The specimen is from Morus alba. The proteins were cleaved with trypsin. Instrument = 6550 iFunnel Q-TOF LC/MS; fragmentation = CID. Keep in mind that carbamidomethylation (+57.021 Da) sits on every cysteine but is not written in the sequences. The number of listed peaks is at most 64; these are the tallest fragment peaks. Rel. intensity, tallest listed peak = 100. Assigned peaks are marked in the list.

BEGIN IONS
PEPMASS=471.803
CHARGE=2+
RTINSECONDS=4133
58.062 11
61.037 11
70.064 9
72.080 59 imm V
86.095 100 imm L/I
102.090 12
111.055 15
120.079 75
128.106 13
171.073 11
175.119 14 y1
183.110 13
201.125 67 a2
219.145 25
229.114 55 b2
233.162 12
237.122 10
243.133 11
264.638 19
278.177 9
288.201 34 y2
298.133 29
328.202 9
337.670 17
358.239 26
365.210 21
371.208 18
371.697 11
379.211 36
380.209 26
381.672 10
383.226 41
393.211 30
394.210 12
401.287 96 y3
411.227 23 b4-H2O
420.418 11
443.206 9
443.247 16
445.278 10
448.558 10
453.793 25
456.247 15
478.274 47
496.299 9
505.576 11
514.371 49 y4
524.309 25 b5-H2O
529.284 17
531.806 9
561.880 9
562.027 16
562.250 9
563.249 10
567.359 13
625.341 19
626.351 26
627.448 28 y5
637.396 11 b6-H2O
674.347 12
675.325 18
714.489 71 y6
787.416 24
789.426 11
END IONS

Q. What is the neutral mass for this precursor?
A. Taking the proton mass 1.00728 off the m/z and then multiplying by 2 gives 941.591 Da.

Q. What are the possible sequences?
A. EVSLLLIR
Confidence in the match: near certain

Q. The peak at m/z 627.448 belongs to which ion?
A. The m/z 627.448 peak is y5, meaning the last 5 residues (LLLIR), charge 1+.